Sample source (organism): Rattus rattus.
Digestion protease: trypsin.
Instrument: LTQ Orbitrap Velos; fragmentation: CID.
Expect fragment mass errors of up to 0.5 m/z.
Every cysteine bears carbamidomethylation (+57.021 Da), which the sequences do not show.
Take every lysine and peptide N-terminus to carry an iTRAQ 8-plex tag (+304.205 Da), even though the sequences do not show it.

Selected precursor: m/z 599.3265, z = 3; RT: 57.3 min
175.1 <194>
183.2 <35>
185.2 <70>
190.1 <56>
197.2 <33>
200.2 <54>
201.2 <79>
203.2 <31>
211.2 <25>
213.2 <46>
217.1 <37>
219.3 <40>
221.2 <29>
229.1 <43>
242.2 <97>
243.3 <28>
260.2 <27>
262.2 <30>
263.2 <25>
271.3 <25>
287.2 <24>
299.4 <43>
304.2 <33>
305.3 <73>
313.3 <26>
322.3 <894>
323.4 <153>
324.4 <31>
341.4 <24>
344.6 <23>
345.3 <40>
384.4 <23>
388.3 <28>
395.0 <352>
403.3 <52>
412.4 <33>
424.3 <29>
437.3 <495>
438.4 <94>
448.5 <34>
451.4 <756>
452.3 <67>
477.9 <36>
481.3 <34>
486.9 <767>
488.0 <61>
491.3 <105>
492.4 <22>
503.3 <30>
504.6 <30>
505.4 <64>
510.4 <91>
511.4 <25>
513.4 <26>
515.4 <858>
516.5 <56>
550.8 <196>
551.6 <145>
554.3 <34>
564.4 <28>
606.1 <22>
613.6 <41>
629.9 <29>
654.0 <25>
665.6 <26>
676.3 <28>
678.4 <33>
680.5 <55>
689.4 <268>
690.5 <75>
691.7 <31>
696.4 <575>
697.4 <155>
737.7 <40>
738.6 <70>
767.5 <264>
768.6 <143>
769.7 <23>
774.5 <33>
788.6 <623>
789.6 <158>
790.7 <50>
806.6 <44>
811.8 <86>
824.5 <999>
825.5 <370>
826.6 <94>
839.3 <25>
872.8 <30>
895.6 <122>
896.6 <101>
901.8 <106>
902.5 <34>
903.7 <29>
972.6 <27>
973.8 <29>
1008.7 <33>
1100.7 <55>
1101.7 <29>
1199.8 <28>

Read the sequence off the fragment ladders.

A neutral mass of 1794.958 Da follows from the precursor at m/z 599.3265 with charge 3+.

Stepping through the y ions from the C-terminus, beginning from water plus a proton (19.018):
y1 175.1: +156.1 = R
y2 322.3: +147.2 = F
y3 437.3: +115.0 = D
y5 696.4: +259.1 = a gap that fits C(+57.02) + V, or M + Q (order open)
y6 767.5: +71.1 = A
y7 824.5: +57.0 = G
y8 895.6: +71.1 = A
y9 1008.7: +113.1 = L/I
MH+ exceeds the last y ion by 787.3, corresponding to a stretch that the mass alone does not identify

b ions: N-terminus first, starting mass one proton (1.007):
b? 491.3: +490.3 = a gap that fits W, or A + D, or E + G, or S + V, after taking off the terminal +304.21 (order open)
b? 689.4: +198.1 = a gap that fits P + T, or V + V (order open)
b? 788.6: +99.2 = V
b? 901.8: +113.2 = L/I
b? 972.6: +70.8 = A
b? 1100.7: +128.1 = a gap that fits Q, or A + G (order open)
b? 1199.8: +99.1 = V

From b 1199.8, y 437.3 and the neutral mass: 159.9 = C(+57.02)

These steps get as far as <490.3><198.1>VLAGAVCDFR, leaving the gaps open. I and L are not distinguished.

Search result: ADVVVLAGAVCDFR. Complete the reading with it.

The gap of 490.3 is [iTRAQ8plex]-AD, calculated 490.269.
The gap of 198.1 is VV, calculated 198.137.
Total: 1794.961 Da calculated, 1794.958 Da from the precursor.

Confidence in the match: 99%
Assigned peaks: y7 at 824.5, y2 at 322.3, b8++ at 515.4, b7++ at 486.9, b6++ at 451.4, b5 at 788.6, y5 at 696.4, y3 at 437.3, y7 M+1 at 825.5, b5++ at 395.0, b4 at 689.4, y6 at 767.5, b9++ at 550.8, y1 at 175.1, b5 M+1 at 789.6, y5 M+1 at 697.4, y6 M+1 at 768.6, y8 at 895.6, b6 at 901.8, b2 at 491.3, y3 M+1 at 438.4, b13++ at 811.8, b4 M+1 at 690.5, y2-NH3 at 305.3, b9 at 1100.7, y10++ at 554.3, y2-H2O at 304.2, y5-H2O at 678.4, y9 at 1008.7, b9 M+1 at 1101.7, b10 at 1199.8, b7 at 972.6, b2 M+1 at 492.4